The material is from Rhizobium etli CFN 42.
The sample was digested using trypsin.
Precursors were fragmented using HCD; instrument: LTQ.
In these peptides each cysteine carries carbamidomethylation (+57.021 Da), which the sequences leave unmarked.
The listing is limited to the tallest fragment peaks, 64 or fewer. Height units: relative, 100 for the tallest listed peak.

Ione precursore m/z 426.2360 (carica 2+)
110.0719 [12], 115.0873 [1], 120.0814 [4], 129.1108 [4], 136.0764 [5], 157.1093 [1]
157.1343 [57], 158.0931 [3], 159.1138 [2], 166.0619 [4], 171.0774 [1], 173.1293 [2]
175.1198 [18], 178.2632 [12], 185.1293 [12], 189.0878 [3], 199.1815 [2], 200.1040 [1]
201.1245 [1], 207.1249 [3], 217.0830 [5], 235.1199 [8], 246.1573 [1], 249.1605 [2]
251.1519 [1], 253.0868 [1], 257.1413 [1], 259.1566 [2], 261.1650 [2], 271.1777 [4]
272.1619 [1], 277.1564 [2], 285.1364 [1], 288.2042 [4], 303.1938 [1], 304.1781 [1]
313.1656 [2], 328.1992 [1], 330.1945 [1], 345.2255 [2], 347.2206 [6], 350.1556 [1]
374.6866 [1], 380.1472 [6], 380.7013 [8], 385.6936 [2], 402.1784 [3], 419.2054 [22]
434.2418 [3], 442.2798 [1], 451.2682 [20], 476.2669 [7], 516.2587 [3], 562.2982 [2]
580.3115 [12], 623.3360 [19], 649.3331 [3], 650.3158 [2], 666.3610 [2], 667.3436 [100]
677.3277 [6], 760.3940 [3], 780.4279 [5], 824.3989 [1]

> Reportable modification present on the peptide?
Nope.

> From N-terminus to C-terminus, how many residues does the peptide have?
It has 7 residues.

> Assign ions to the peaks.
175.12 is y1, 288.20 is y2, 451.27 is y3, 580.31 is y4, 667.34 is y5, 780.43 is y6, 185.13 is b2, 272.16 is b3, 157.11 is y1-H2O, 158.09 is y1-NH3, 271.18 is y2-NH3, 434.24 is y3-NH3, 562.30 is y4-H2O, 649.33 is y5-H2O, 650.32 is y5-NH3, 157.13 is a2, 173.13 is int. LS-CO, 189.09 is int. SE-CO, 201.12 is int. LS, 217.08 is int. SE, 249.16 is int. YL-CO, 277.16 is int. YL, 380.15 is int. SEY, 136.08 is imm Y

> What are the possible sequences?
1. ALSEYLR: very strong
Likely co-fragmented peptide: RFDPHFMAVR/3 at m/z 425.89, with 304.18 is b2, 345.23 is y3, 419.21 is b3, 476.27 is y4, 516.26 is b4, 623.34 is y5, 760.39 is y6